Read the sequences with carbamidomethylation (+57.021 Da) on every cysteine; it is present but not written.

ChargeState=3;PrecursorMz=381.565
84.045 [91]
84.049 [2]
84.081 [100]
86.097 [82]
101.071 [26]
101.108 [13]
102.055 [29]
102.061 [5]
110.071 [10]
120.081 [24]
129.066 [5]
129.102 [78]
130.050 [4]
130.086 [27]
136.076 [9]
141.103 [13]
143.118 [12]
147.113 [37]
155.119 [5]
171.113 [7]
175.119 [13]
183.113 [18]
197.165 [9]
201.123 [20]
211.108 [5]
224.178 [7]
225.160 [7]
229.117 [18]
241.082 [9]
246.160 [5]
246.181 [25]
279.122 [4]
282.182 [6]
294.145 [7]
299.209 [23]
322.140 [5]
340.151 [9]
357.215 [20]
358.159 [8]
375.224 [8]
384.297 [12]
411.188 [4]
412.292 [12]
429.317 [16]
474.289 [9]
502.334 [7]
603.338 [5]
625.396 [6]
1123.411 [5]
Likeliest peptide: KIGLQEVEVK
How sure: high, 99%
Alternatives: none
Modifications: none
Molecular formula: C51H91N13O16
Calculated mass: 1141.6707 Da
Protein: Complement C3 (C3, P01026)
Peptide ends: one end was not made by the enzyme
Order taken from the database: K1-G3
Fragment assignments: 84.045 immonium E-H2O; 84.081 immonium K-NH3; 86.097 immonium L/I; 101.071 immonium Q; 101.108 a1; 102.055 immonium E; 129.102 y1-H2O; 130.086 y1-NH3; 141.103 b3-H2O++; 147.113 y1; 224.178 b2-H2O; 225.160 b2-NH3; 246.181 y2; 282.182 b3-NH3; 299.209 b3; 340.151 int. EVE-H2O; 357.215 y3-H2O; 358.159 int. EVE; 375.224 y3; 384.297 a4; 412.292 b4; 474.289 y4; 603.338 y5

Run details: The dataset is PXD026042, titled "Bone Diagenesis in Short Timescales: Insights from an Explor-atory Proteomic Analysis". Biological source: Rattus rattus. Sample details: material: limb bone; extract: acid-insoluble guanidine hydrochloride extract. The peptides come from proteins digested with trypsin. Recorded on Q Exactive HF.